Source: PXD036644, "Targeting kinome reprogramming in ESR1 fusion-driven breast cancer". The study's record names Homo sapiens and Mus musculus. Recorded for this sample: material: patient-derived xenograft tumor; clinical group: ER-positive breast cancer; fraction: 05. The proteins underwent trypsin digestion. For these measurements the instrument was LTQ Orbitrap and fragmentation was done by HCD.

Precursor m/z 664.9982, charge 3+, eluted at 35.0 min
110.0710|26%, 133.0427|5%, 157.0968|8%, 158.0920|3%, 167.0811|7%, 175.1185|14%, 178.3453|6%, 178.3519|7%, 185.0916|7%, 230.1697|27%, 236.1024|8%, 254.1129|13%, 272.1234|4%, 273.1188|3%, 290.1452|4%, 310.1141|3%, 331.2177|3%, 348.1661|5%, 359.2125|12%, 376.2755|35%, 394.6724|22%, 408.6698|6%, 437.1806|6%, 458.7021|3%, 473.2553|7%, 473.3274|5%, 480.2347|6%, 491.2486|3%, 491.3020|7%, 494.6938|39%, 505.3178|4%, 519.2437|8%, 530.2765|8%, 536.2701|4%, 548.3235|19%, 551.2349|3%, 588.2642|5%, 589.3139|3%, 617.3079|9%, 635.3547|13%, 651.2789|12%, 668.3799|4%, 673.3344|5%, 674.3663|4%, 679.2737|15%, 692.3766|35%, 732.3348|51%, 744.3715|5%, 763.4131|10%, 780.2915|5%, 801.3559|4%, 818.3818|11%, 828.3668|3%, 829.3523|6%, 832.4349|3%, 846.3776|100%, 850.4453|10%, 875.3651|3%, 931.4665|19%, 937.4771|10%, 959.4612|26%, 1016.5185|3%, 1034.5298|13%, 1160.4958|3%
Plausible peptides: {"(tmt)-ENGSDNLPSSAGSGDK(tmt)": "99%"}
Monoisotopic mass: 1991.9802 Da | Precursor error: -3.7 ppm | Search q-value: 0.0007 | Taxon: Homo sapiens | Precursor neutral mass: 1991.973 Da | Residues whose order the peaks leave open: none
Annotation: [(157.0968, "internal PS-CO"), (167.0811, "internal PS-H2O"), (185.0916, "internal PS"), (230.1697, "intact tag"), (254.1129, "internal PSS-H2O"), (272.1234, "internal PSS"), (273.1188, "internal AGSG"), (331.2177, "a1"), (359.2125, "b1"), (376.2755, "y1"), (473.2553, "b2"), (491.3020, "y2"), (530.2765, "b3"), (548.3235, "y3"), (589.3139, "a4"), (617.3079, "b4"), (635.3547, "y4"), (674.3663, "y5-H2O"), (692.3766, "y5"), (732.3348, "b5"), (763.4131, "y6"), (818.3818, "a6"), (828.3668, "b6-H2O"), (829.3523, "b6-NH3"), (832.4349, "y7-H2O"), (846.3776, "b6"), (850.4453, "y7"), (931.4665, "a7"), (937.4771, "y8"), (959.4612, "b7"), (1016.5185, "y9-H2O"), (1034.5298, "y9")]